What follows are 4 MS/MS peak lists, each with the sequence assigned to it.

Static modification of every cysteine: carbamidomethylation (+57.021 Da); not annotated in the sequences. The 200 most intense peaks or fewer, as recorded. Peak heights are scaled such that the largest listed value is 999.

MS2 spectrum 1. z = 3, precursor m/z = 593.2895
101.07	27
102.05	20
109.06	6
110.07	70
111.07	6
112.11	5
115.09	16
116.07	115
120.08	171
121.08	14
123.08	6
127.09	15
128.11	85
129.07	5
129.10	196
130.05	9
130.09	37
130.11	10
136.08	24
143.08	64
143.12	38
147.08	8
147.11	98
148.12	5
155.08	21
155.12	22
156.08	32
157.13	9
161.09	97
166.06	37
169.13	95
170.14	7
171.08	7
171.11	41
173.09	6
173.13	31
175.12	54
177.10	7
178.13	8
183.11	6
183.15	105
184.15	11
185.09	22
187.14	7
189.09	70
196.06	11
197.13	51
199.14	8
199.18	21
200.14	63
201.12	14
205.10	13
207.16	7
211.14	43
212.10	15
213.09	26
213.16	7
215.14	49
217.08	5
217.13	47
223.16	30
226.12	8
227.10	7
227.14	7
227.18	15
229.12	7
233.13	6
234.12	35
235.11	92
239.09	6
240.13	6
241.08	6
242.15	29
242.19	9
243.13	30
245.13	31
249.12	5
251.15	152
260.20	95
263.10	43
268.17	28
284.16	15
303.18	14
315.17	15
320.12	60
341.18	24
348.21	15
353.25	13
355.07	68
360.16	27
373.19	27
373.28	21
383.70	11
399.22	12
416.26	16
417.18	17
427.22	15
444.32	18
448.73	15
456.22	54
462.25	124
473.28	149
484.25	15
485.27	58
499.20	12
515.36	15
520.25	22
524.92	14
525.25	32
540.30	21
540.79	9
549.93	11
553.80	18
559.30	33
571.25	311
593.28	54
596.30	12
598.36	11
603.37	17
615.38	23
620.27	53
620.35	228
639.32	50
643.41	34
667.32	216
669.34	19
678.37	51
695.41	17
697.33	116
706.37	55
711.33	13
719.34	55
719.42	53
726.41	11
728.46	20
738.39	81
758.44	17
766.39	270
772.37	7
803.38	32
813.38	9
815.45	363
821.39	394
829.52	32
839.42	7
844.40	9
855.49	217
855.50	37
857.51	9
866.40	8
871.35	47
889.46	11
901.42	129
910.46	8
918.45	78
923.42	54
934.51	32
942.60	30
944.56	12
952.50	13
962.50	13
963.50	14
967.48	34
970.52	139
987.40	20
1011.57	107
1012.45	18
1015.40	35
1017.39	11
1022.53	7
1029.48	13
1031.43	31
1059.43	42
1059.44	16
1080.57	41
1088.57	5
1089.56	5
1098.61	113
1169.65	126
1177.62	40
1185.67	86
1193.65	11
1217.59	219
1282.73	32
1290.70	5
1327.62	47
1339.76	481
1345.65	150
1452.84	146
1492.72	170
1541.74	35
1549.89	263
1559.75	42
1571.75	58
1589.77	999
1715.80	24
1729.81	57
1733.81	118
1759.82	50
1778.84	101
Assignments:
| m/z | ion |
|---|---|
| 175.12 | y1 +R |
| 303.18 | y2 +Q |
| 416.26 | y3 +L |
| 473.28 | y4 +G |
| 620.35 | y5 +F |
| 719.42 | y6 +V |
| 1217.59 | y10 |
| 1345.65 | y11 +Q |
| 1492.72 | y12 +F |
| 1589.77 | y13 +P |
| 189.09 | b2 +ST |
| 1059.44 | b9 |
| 1571.75 | y13-H2O |
| 171.08 | b2-H2O |
| 161.09 | a2 |
| 373.19 | PFQ internal |
| 101.07 | imm. Q |
| 120.08 | imm. F |
| 136.08 | imm. Y |
| 121.08 | imm. F iso1 |
Top candidate: STPFQPYSEVFGLQR, carrying a sodium ion in place of a proton (+21.982 Da) at an undetermined site
Confidence in the match: 0.90
Could also be: none in contention

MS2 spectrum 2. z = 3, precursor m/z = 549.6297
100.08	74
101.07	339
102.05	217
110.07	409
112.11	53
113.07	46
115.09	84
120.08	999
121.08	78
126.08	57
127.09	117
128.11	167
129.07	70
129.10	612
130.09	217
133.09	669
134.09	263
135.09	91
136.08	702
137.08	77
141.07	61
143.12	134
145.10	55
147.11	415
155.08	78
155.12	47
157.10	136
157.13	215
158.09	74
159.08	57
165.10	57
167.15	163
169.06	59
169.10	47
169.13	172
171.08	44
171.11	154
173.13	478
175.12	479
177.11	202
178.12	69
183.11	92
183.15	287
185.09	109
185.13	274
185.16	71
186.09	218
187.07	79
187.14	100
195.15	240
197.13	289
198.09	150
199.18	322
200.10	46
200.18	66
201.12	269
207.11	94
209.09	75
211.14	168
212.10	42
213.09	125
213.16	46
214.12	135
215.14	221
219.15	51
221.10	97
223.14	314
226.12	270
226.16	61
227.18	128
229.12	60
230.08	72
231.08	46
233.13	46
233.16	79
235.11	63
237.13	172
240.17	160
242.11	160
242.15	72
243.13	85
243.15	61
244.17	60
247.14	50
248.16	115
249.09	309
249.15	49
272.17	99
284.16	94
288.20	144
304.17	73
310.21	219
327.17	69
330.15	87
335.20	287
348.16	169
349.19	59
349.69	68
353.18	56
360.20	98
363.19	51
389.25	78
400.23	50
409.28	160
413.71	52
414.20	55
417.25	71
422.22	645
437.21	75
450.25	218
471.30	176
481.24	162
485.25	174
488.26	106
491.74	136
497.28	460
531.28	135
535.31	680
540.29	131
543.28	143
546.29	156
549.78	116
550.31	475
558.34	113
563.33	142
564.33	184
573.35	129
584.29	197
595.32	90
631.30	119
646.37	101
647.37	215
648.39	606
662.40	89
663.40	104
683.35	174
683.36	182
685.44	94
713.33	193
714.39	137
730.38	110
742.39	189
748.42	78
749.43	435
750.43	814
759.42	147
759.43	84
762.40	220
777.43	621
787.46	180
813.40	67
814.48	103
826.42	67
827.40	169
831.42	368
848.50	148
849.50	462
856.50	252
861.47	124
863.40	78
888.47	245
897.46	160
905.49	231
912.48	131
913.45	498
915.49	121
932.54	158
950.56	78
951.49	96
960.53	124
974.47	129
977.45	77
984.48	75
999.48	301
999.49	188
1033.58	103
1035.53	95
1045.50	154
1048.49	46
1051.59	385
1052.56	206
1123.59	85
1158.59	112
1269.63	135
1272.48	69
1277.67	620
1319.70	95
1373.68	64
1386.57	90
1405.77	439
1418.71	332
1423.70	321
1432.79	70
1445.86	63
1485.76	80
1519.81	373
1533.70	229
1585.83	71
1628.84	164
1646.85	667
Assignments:
| m/z | ion |
|---|---|
| 147.11 | y1 +K |
| 248.16 | y2 +T |
| 335.20 | y3 +S |
| 422.22 | y4 +S |
| 535.31 | y5 +I |
| 648.39 | y6 +I |
| 777.43 | y7 +E |
| 905.49 | y8 +Q |
| 1052.56 | y9 +F |
| 1277.67 | y11 +PQ |
| 1405.77 | y12 +K |
| 1519.81 | y13 +N |
| 242.11 | b2 +(+26)-TN |
| 595.32 | b5 +KPQ |
| 742.39 | b6 +F |
| 999.49 | b8 +QE |
| 129.10 | y1-H2O |
| 130.09 | y1-NH3 |
| 759.43 | y7-H2O |
| 888.47 | y8-NH3 |
| 1035.53 | y9-NH3 |
| 353.18 | b3-NH3 |
| 363.19 | b6-NH3(2+) |
| 491.74 | b8-NH3(2+) |
| 100.08 | a1 |
| 214.12 | a2 |
| 714.39 | a6 |
| 101.07 | imm. Q |
| 102.05 | imm. E |
| 120.08 | imm. F |
| 121.08 | imm. F iso1 |
Top candidate: (+26)-TNKPQFQEIISSTK
Confidence in the match: 0.85
Could also be: none in contention
Residues the ladder does not order: P4-Q5

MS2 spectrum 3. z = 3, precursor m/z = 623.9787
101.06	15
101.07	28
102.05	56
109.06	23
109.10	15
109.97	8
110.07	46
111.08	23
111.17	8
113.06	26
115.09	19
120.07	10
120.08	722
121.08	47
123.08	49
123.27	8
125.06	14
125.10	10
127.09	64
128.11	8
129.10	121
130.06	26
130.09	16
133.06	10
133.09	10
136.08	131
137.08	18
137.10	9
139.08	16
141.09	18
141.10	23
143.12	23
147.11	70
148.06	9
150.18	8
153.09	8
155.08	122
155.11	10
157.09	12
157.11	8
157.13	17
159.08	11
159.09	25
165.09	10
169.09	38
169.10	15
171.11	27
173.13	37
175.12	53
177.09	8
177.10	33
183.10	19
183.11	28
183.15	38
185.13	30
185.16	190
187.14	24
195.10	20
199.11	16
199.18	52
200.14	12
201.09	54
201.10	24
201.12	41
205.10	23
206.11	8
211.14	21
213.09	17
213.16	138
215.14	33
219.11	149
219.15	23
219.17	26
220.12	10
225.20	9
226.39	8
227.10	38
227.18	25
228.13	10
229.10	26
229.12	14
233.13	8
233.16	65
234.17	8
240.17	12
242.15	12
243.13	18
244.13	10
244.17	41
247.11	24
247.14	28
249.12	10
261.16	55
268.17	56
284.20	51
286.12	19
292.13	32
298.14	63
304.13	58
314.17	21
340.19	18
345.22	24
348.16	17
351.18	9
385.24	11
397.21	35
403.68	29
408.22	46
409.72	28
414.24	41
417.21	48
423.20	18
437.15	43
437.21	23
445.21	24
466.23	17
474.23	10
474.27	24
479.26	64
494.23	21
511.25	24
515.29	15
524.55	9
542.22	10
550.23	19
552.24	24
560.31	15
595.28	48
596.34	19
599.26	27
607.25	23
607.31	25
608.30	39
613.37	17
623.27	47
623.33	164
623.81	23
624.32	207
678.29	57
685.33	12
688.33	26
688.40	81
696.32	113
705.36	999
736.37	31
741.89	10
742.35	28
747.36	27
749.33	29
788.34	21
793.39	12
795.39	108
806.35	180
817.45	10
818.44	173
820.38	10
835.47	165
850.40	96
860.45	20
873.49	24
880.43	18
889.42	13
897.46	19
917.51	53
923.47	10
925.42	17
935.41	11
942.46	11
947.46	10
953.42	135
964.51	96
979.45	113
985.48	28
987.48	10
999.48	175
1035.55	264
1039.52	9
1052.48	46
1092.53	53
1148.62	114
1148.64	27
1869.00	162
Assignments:
| m/z | ion |
|---|---|
| 147.11 | y1 +K |
| 261.16 | y2 +N |
| 408.22 | y3 +F |
| 479.26 | y4 +A |
| 608.30 | y5 +E |
| 705.36 | y6 +P |
| 818.44 | y7 +I |
| 409.72 | y7(2+) |
| 917.51 | y8 +V |
| 437.15 | b3 +W(diox)AM(ox) |
| 550.23 | b4 +L |
| 607.25 | b5 +G |
| 678.29 | b6 +A |
| 749.33 | b7 +A |
| 806.35 | b8 +G |
| 953.42 | b9 +F |
| 1052.48 | b10 +V |
| 129.10 | y1-H2O |
| 130.09 | y1-NH3 |
| 244.13 | y2-NH3 |
| 688.33 | y6-NH3 |
| 685.33 | b7-CH4SO |
| 742.35 | b8-CH4SO |
| 788.34 | b8-H2O |
| 889.42 | b9-CH4SO |
| 935.41 | b9-H2O |
| 925.42 | a9 |
| 242.15 | LGA internal |
| 298.14 | PEA internal |
| 340.19 | IPE internal |
| 348.16 | EAF internal |
| 445.21 | PEAF internal |
| 102.05 | imm. E |
| 120.08 | imm. F |
| 159.09 | imm. W |
| 121.08 | imm. F iso1 |
Top candidate: W(diox)AM(ox)LGAAGFVIPEAFNK
Confidence in the match: 0.85
Could also be: none in contention
Residues the ladder does not order: W1-M3

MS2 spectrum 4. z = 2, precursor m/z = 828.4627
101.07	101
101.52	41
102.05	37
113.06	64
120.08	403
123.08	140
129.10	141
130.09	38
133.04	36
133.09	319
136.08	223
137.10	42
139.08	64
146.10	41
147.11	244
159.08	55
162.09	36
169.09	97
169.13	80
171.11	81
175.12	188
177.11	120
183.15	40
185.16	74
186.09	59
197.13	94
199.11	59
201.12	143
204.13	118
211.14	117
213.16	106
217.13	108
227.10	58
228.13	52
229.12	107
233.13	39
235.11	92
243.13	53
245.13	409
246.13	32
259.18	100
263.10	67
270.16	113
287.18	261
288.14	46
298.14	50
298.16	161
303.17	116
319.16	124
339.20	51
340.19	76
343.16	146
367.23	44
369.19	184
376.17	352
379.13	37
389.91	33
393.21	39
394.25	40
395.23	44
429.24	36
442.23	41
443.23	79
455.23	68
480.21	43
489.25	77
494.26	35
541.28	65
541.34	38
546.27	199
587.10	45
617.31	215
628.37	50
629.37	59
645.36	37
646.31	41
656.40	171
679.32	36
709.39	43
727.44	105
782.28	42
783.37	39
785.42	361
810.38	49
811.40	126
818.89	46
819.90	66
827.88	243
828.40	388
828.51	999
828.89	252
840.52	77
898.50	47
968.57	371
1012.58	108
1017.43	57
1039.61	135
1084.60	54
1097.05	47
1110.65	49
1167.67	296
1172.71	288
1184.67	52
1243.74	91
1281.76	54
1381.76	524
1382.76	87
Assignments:
| m/z | ion |
|---|---|
| 147.11 | y1 +K |
| 204.13 | y2 +G |
| 656.40 | y6 |
| 727.44 | y7 +A |
| 840.52 | y8 +I |
| 968.57 | y10 +GA |
| 1039.61 | y11 +A |
| 1110.65 | y12 +A |
| 1167.67 | y13 +G |
| 245.13 | b2 +(+26)-FA |
| 376.17 | b3 +M |
| 489.25 | b4 +L |
| 546.27 | b5 +G |
| 617.31 | b6 +A |
| 129.10 | y1-H2O |
| 130.09 | y1-NH3 |
| 541.34 | y5-H2O |
| 146.10 | a1 |
| 217.13 | a2 |
| 298.14 | APE internal |
| 340.19 | PEI internal |
| 102.05 | imm. E |
| 120.08 | imm. F |
| 246.13 | b2 iso1 |
Top candidate: (+26)-FAMLGAAGAIAPEILGK
Confidence in the match: 0.90
Could also be: none in contention
Residues the ladder does not order: F1-A2, G8-A9, P12-L15

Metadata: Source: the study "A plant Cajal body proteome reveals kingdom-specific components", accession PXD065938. Material from Nicotiana benthamiana was analysed. Digestion: trypsin. Fragment peaks have been charge-reduced to 1+ wherever their charge could be determined.